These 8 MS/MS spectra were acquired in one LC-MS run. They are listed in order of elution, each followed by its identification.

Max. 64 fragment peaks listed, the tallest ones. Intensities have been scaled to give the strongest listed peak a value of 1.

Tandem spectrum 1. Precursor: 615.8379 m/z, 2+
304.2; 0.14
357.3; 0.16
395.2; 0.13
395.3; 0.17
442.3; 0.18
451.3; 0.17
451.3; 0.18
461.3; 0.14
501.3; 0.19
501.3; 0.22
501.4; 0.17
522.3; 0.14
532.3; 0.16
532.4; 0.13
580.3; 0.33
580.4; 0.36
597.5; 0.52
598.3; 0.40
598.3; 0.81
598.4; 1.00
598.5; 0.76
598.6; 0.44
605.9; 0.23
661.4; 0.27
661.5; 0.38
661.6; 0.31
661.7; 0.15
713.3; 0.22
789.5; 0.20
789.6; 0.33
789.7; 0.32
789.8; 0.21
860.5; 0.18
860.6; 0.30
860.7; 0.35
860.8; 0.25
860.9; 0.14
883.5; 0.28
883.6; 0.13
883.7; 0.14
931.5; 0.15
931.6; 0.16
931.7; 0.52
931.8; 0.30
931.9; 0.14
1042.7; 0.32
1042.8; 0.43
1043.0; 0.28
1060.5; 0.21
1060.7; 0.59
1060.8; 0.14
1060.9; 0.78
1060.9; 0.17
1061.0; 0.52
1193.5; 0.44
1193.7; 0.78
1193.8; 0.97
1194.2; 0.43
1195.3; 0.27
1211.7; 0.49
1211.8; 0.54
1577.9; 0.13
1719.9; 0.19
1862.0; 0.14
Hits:
  AVEAAKEAINSK (prob. 0.90)
PTMs: none | Elemental formula: C52H91N15O19 | Calculated monoisotopic mass: 1229.6616 Da | Bonds covered: 9 of 11 | Protein: Cell division protein FtsZ (ftsZ, A0AAE2EJT1) | Stretches of unproven order: N10-K12
Fragment assignments:
442.3	b5
461.3	y4
532.3	y5
580.4	y11^2
661.5	y6
789.6	y7
860.7	y8
883.5	b9
931.7	y9
1060.9	y10

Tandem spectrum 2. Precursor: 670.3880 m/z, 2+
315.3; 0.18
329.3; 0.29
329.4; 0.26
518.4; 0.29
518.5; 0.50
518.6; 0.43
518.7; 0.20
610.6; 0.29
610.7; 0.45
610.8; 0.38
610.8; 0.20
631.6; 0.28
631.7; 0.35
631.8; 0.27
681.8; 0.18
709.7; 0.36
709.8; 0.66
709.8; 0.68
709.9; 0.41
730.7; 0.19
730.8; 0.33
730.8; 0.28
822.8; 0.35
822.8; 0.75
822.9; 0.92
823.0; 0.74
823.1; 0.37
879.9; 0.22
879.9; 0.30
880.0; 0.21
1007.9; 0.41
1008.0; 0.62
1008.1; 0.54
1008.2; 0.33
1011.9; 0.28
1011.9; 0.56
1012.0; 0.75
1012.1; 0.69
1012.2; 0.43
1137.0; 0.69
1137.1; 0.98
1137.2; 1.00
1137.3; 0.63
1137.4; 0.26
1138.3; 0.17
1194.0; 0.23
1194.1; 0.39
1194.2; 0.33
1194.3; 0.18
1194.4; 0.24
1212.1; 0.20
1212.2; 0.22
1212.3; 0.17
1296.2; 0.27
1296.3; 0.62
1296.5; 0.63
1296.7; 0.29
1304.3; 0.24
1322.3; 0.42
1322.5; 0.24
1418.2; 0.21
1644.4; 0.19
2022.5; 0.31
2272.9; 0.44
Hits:
  TARPAIVLGQEGK (prob. 0.90)
PTMs: none | Elemental formula: C58H102N18O18 | Calculated monoisotopic mass: 1338.7619 Da | Bonds covered: 8 of 12 | Protein: Small ribosomal subunit protein uS3 (rpsC, Q6MSN1) | Stretches of unproven order: T1-R3, P4-I6
Fragment assignments:
329.4	b3
518.5	y5
610.7	b6
631.7	y6
681.8	a7
709.8	b7
730.8	y7
822.9	b8
879.9	b9
1008.0	b10
1012.0	y10
1137.1	b11
1194.1	b12

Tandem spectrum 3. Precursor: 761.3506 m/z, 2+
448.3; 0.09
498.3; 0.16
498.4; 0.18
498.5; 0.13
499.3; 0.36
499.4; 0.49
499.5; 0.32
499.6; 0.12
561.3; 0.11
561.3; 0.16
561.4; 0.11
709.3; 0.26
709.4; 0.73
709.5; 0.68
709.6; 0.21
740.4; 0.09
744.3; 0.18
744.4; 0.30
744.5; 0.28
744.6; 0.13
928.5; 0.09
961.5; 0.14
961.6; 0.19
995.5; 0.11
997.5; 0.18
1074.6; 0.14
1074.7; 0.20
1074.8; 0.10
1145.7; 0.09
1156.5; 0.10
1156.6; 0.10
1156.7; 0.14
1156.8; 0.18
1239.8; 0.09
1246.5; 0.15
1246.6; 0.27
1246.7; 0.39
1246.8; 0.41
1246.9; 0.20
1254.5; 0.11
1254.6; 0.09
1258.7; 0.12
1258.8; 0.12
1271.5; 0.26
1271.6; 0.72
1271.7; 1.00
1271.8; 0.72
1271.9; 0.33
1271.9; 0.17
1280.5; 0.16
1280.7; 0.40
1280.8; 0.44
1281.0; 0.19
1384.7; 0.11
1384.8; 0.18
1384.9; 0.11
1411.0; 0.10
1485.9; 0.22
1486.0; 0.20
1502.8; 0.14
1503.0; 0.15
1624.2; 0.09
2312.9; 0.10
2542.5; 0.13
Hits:
  HIDNNYGFLGDEK (prob. 0.90)
PTMs: none | Elemental formula: C67H96N18O23 | Calculated monoisotopic mass: 1520.6896 Da | Bonds covered: 7 of 12 | Protein: Uncharacterized protein (TS59_0634, A0AAE2EHT0) | Stretches of unproven order: Y6-F8, G10-D11, E12-K13
Fragment assignments:
448.3	y4
561.3	y5
740.4	b6-17
928.5	y8
961.6	b8
1074.7	b9
1156.8	y10
1246.8	b11
1254.6	y11-17
1271.7	y11
1384.8	y12

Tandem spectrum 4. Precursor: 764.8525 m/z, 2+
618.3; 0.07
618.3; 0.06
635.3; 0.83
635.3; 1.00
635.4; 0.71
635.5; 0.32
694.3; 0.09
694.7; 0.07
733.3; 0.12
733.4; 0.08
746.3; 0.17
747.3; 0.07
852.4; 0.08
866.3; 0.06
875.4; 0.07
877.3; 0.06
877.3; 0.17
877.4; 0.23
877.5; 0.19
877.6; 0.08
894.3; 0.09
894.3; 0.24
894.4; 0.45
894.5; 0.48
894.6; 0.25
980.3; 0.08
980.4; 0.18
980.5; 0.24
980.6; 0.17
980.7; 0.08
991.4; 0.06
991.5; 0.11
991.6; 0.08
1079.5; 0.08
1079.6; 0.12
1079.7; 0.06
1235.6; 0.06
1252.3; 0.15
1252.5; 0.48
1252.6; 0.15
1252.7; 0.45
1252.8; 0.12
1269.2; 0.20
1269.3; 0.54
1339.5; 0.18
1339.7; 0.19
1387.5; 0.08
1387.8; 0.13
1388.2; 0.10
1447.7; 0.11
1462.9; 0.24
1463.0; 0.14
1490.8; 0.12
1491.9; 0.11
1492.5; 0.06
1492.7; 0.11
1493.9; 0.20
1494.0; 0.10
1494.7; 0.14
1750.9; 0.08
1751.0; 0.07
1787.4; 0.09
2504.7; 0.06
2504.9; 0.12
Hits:
  YINM[Oxidation]DQIPEDFK (prob. 0.90)
PTMs: oxidation on M4 | Elemental formula: C68H101N15O23S | Calculated monoisotopic mass: 1527.6915 Da | Bonds covered: 2 of 11 | Protein: Elongation factor Ts (tsf, P61335) | Stretches of unproven order: Y1-I2, N3-I7, P8-K12
Fragment assignments:
618.3	y5-17
635.3	y5
866.3	a7
877.4	b7-17
894.5	b7
991.5	y8 or b8
1252.5	y10

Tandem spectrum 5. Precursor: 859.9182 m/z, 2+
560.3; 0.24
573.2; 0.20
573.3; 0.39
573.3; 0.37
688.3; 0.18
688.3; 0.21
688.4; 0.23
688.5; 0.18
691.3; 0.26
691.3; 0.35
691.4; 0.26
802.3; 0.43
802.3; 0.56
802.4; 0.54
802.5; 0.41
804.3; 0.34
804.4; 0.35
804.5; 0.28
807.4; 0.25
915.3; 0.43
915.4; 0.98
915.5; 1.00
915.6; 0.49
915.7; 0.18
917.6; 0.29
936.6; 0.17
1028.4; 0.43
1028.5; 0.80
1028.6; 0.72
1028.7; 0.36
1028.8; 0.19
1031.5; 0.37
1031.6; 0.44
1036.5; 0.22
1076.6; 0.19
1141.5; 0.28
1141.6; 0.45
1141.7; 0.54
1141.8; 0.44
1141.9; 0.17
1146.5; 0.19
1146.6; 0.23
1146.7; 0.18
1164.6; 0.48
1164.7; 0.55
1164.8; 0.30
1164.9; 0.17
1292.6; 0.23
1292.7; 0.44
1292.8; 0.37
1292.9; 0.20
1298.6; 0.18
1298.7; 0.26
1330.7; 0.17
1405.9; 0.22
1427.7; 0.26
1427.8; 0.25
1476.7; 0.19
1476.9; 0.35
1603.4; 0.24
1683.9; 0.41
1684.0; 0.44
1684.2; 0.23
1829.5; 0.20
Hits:
  YDADIIILNDPDADR (prob. 0.90)
PTMs: none | Elemental formula: C74H115N19O28 | Calculated monoisotopic mass: 1717.8159 Da | Bonds covered: 6 of 14 | Protein: Phosphoglucomutase/phosphomannomutase, C-terminal domain protein (TS59_0910, A0AAE2EHG0) | Stretches of unproven order: Y1-I5, P11-R15
Fragment assignments:
560.3	b5-18
573.3	y5
688.4	y6
691.3	b6
802.3	y7
804.4	b7
915.5	y8
917.6	b8
1028.5	y9
1031.6	b9
1141.7	y10
1146.6	b10
1330.7	a12

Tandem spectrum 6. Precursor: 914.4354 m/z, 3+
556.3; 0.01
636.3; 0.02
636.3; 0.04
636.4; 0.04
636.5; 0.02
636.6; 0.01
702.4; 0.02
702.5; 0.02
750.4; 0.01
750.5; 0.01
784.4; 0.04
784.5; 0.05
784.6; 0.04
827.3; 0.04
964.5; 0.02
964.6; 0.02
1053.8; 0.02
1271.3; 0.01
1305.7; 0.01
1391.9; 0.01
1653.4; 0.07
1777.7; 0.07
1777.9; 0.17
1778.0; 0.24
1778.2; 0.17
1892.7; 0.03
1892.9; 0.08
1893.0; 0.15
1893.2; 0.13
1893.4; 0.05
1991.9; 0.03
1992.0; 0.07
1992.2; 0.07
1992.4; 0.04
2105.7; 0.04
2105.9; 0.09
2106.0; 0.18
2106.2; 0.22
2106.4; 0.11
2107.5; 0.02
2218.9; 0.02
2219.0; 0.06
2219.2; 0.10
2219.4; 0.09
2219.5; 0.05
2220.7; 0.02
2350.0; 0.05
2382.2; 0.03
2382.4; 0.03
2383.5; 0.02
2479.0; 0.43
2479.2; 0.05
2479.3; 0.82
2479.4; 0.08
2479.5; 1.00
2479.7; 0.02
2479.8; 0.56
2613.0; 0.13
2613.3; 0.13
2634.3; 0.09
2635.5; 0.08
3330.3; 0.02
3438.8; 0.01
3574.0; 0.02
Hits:
  FDPYLNVDPGTMSPYQHGEVFVTK (prob. 0.90)
PTMs: none | Elemental formula: C126H181N29O38S | Calculated monoisotopic mass: 2740.2843 Da | Bonds covered: 8 of 23 | Protein: CTP synthase (pyrG, Q6MUA3) | Stretches of unproven order: F1-D2, P9-M12, S13-K24
Fragment assignments:
636.3	b5
750.5	b6
827.3	y22^3
964.6	b8
1391.9	y12
1778.0	y16
1893.0	y17
1992.2	y18
2106.2	y19
2219.2	y20
2382.4	y21
2383.5	y21 iso1
2479.5	y22

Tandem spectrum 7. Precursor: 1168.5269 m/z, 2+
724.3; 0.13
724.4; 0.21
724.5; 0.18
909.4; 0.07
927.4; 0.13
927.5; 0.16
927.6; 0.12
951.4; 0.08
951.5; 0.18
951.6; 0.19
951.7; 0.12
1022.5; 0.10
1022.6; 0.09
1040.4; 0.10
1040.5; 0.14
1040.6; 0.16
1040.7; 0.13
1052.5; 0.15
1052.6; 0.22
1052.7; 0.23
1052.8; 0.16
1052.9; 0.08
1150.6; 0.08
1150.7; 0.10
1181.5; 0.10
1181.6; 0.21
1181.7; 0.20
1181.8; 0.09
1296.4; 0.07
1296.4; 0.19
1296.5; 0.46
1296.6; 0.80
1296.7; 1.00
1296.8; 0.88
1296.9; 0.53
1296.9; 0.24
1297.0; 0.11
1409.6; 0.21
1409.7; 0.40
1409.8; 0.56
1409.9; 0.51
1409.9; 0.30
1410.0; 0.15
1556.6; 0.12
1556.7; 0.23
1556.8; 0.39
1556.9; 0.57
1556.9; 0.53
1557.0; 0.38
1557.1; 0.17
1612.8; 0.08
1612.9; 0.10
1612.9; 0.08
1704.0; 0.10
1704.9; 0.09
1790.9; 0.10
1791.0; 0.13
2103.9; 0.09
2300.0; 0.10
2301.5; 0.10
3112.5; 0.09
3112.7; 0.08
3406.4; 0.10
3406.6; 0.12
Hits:
  ISDDDSFFIDETNLSDEFVK (prob. 0.90)
PTMs: none | Elemental formula: C103H150N22O40 | Calculated monoisotopic mass: 2335.0380 Da | Bonds covered: 9 of 19 | Protein: DHHA1 domain protein (TS59_0170, A0AAE2JT28) | Stretches of unproven order: I1-D5, N13-L14, S15-K20
Fragment assignments:
724.4	y6
909.4	b8-18
927.5	b8
951.6	y8
1022.5	b9-18
1040.6	b9
1052.7	y9
1181.6	y10
1296.7	y11
1409.8	y12
1556.9	y13
1612.9	b14
1704.0	y14
1704.9	y14 iso1
1791.0	y15

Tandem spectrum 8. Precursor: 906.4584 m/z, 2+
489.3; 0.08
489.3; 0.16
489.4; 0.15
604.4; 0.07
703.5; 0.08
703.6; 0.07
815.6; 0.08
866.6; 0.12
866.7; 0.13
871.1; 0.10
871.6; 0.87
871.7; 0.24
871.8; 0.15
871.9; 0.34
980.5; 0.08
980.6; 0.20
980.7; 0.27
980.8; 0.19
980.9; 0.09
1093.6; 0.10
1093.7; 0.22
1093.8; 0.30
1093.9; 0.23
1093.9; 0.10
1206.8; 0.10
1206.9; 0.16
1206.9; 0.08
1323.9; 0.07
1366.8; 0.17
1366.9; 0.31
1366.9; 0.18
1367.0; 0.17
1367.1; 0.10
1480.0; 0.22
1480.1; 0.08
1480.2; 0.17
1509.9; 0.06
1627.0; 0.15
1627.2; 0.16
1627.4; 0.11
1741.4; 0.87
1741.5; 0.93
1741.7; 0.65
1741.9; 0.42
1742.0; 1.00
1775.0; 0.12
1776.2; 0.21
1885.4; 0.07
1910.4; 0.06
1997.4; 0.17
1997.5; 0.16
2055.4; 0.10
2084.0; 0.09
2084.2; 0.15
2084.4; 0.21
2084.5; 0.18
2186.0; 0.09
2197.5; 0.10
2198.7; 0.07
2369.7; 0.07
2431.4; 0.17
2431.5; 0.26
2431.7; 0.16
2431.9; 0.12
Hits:
  NAFIC[Carbamidomethyl]LINYVDGEKR (prob. 0.90)
PTMs: carbamidomethylation on C5 | Elemental formula: C80H126N22O24S | Calculated monoisotopic mass: 1810.9036 Da | Bonds covered: 11 of 14 | Protein: Large ribosomal subunit protein uL2 (rplB, Q6MSM8) | Stretches of unproven order: N1-A2, G12-E13, K14-R15
Fragment assignments:
489.4	y4
604.4	y5
703.5	y6
815.6	b7-17
866.7	y7
980.7	y8
1093.8	y9
1206.9	y10
1323.9	b11
1366.9	y11
1480.0	y12
1509.9	b13
1627.2	y13

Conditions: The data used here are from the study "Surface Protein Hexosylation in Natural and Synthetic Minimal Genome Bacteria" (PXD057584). Species listed for the study: Mycoplasmoides genitalium G37 and Mycoplasma mycoides subsp. capri str. GM12. Experimental condition: strain: JCVI-Syn3A; material: membrane-enriched cell fraction; genotype: synthetic minimal genome; medium: SP4 medium with 3 mg/mL maltose; time: stationary phase; extract: trypsin/Lys-C digest, C18 cleanup. Protease for the digest: trypsin. Data acquired on LTQ Orbitrap Velos Pro. Expect fragment mass errors of up to 0.5 m/z.